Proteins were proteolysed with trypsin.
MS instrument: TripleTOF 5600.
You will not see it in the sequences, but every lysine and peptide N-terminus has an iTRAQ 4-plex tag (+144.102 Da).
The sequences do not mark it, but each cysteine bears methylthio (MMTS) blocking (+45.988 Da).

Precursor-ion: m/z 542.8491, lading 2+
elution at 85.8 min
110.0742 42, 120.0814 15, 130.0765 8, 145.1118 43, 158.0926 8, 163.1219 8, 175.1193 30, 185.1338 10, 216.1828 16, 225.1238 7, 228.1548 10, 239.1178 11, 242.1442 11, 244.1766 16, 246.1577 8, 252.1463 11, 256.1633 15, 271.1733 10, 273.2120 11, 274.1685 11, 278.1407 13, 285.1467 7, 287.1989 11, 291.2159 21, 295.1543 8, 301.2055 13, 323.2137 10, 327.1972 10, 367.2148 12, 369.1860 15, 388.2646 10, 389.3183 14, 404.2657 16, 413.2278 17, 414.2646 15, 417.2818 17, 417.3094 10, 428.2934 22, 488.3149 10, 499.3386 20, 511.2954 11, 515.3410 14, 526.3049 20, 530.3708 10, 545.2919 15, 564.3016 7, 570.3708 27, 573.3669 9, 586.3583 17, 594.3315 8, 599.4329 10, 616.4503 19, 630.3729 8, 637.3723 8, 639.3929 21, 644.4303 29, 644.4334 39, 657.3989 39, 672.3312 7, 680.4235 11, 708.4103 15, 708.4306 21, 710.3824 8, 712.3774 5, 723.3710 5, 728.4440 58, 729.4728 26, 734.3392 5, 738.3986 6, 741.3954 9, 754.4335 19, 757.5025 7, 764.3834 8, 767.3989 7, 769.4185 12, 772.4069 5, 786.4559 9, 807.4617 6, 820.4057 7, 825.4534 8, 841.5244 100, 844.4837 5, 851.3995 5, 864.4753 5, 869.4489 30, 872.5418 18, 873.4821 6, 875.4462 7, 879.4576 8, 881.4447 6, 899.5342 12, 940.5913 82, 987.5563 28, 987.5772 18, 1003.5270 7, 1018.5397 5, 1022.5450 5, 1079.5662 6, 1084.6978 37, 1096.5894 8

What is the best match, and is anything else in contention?
VLAAALQVR 99%

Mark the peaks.
- y8, 841.5244
- y7, 728.4440
- y6, 657.3989
- prec, 1084.6978
- y1, 175.1193
- b5, 570.3708
- b3, 428.2934
- b4, 499.3386
- y5, 586.3583
- b1, 244.1766
- a1, 216.1828
- LAA internal, 256.1633
- y1-NH3, 158.0926